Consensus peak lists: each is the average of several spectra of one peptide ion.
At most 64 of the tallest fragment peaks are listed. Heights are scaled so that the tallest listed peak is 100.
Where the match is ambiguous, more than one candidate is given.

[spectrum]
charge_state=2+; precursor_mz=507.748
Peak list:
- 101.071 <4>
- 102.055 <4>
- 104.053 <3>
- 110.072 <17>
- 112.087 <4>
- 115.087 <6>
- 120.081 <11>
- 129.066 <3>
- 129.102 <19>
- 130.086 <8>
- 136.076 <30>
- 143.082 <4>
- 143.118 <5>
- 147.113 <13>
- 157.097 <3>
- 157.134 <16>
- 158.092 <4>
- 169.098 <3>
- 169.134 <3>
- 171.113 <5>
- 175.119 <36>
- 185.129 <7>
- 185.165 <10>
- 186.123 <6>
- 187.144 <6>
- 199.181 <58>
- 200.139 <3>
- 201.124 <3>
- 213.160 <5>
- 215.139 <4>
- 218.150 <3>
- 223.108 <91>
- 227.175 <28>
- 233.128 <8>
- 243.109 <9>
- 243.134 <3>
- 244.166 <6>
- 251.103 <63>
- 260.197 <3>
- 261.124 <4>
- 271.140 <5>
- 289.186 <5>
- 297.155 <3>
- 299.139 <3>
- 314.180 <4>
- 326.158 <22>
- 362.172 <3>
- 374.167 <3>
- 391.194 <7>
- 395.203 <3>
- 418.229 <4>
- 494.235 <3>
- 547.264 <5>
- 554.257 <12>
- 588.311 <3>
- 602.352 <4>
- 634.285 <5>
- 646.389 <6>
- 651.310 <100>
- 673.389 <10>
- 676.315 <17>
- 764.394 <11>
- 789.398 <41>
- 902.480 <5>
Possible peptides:
  SYIPYTDR - firm, 99%
Calculated monoisotopic mass: 1013.4818 Da
Explained intensity: 50%
Backbone bonds with an ion: 5 of 7
Order not fixed by the main ion series: S1-Y2, T6-D7
Fragment assignments: y1 (175.119), y3 (391.194), y4 (554.257), y5 (651.310), y5²⁺ (326.158), y6 (764.394), b2 (251.103), y1-NH3 (158.092), y3-NH3 (374.167), y5-NH3 (634.285), a2 (223.108), int(PY-CO) (233.128), int(PY) (261.124), int(PYT) (362.172), immonium R-NH3 (112.087), immonium Y (136.076)

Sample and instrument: Source organism: Escherichia coli. The method of fragmentation was HCD.